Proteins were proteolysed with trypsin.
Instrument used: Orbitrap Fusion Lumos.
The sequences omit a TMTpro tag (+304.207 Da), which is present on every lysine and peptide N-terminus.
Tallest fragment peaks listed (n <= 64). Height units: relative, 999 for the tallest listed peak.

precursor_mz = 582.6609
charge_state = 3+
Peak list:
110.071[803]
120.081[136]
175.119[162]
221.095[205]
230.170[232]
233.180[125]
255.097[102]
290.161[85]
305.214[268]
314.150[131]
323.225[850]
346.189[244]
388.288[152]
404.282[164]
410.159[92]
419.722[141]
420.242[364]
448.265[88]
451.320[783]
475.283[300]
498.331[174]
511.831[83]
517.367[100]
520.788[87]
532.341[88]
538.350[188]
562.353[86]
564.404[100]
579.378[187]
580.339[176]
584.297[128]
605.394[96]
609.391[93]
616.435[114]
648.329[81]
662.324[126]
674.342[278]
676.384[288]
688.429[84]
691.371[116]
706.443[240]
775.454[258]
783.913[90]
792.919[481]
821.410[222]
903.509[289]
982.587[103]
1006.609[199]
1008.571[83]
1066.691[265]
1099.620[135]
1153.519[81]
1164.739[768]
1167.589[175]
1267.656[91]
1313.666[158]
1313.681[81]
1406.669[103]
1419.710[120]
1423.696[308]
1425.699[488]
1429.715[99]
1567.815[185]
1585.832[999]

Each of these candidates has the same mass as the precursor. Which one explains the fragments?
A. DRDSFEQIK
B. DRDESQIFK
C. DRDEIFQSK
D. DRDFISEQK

The peptide is DRDFISEQK (D). Match counts for b and y ions: 6 for A, 5 for B, 6 for C and 9 for D.

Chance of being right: 0.95
Assignments: {"y1": 451.320, "b1": 420.242, "b3-NH3": 674.342, "intact tag": 305.214, "b3^2": 346.189, "b4-NH3": 821.410, "y2": 579.378, "b7": 1167.589, "b4^2": 419.722, "Imm-F": 120.081, "b7^2": 584.297, "b3": 691.371, "y2-NH3": 562.353, "b8^2": 648.329}